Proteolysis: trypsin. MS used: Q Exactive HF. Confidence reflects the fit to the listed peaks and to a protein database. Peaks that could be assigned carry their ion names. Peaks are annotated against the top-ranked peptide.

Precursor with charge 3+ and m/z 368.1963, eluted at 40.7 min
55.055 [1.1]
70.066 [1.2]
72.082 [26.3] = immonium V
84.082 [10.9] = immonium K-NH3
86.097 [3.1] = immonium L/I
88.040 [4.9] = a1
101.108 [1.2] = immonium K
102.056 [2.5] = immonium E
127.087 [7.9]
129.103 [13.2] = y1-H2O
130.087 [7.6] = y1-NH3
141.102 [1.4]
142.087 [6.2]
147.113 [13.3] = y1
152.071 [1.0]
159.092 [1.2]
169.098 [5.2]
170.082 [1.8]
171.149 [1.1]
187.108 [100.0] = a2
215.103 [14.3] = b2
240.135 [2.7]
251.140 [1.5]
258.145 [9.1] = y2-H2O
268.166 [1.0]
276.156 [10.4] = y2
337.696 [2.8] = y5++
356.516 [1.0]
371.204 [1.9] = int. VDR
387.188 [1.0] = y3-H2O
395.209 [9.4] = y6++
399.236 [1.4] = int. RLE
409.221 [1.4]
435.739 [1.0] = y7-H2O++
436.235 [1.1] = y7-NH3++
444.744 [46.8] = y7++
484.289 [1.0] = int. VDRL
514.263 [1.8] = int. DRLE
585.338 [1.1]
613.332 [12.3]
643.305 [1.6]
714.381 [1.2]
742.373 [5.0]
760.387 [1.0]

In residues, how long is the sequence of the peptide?
9 residues in total.

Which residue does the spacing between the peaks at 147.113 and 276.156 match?
The spacing of 129.043 matches glutamate (E), whose residue mass is 129.043.

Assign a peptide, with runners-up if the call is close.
{"DVVDRLEEK": 0.99}